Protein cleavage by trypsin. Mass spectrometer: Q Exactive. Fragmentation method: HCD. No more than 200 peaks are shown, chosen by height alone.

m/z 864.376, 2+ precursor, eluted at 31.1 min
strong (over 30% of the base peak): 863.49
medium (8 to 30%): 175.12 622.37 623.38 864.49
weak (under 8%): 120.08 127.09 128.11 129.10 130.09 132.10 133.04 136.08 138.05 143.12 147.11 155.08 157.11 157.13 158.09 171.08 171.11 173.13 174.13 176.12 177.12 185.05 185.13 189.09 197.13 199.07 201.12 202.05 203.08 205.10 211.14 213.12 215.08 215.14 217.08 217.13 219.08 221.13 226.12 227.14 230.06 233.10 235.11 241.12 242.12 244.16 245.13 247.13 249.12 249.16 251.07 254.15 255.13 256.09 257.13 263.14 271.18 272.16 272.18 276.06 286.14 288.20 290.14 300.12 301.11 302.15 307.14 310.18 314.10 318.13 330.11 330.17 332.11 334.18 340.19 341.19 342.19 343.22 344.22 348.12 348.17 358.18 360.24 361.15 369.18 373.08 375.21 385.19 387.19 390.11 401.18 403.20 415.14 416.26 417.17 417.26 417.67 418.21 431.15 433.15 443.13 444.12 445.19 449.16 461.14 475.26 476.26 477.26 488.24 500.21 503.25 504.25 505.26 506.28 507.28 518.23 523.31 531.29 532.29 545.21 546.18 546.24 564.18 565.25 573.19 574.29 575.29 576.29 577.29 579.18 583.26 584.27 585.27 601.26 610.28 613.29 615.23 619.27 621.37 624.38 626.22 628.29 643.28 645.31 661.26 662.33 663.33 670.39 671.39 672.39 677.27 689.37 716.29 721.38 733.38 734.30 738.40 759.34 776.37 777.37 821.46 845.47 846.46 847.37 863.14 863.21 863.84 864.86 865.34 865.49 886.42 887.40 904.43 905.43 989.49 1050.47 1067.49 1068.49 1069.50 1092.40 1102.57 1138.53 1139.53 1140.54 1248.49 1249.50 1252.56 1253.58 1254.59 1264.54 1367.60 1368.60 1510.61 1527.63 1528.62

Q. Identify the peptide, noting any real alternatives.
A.
  SIC(+57.02)DNAYQNMLQDR (confidence 0.99)

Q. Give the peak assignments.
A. 133.04 (immonium C(cam)) | 136.08 (immonium Y) | 157.11 (y1-H2O) | 158.09 (y1-NH3) | 173.13 (a2) | 174.13 (a2 13C) | 175.12 (y1) | 176.12 (y1 13C) | 201.12 (b2) | 290.14 (y2) | 301.11 (internal DNA) | 361.15 (b3) | 390.11 (internal C(+57.02)DN) | 401.18 (y3-NH3) | 418.21 (y3) | 461.14 (internal C(+57.02)DNA) | 531.29 (y4) | 532.29 (y4 13C) | 573.19 (b5-NH3) | 645.31 (y5-NH3) | 661.26 (b6) | 662.33 (y5) | 663.33 (y5 13C) | 759.34 (y6-NH3) | 776.37 (y6) | 777.37 (y6 13C) | 886.42 (y7-H2O) | 887.40 (y7-NH3) | 904.43 (y7) | 905.43 (y7 13C) | 1050.47 (y8-NH3) | 1067.49 (y8) | 1068.49 (y8 13C) | 1069.50 (y8 13C2) | 1138.53 (y9) | 1139.53 (y9 13C) | 1140.54 (y9 13C2) | 1252.56 (y10) | 1367.60 (y11) | 1368.60 (y11 13C) | 1510.61 (y12-NH3) | 1527.63 (y12) | 1528.62 (y12 13C)

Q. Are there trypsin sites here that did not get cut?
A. No missed cleavages.

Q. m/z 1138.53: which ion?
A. That peak, m/z 1138.53, is y9: the last 9 residues (AYQNMLQDR), charge 1+.

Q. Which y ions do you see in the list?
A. y1, y2, y3, y4, y5, y6, y7, y8, y9, y10, y11 and y12.

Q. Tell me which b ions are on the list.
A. b2, b3 and b6.